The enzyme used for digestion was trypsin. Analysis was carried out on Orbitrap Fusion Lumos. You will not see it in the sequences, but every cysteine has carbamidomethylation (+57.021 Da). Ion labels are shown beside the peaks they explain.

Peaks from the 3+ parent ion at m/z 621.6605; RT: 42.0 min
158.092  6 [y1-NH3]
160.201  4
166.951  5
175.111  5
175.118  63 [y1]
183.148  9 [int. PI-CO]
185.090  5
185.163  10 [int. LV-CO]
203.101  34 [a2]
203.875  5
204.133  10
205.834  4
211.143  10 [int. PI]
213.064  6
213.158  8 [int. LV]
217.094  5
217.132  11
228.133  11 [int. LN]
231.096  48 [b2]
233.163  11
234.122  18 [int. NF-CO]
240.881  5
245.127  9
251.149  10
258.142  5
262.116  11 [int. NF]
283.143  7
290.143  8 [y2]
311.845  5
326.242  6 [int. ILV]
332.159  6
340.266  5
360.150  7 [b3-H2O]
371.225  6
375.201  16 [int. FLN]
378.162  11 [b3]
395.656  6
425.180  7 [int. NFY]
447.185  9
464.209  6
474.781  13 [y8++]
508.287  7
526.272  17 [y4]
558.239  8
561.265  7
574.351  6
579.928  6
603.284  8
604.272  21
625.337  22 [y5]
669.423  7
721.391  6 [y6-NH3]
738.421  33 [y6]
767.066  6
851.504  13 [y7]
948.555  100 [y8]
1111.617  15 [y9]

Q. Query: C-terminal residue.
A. R = arginine.

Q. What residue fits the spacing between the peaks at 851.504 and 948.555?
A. The distance between the peaks is 97.051, which fits the residue mass of proline (P), 97.053.

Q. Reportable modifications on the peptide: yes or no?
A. No, none.

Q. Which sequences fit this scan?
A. TEFLNFYPILVVHDR, very strong, 99%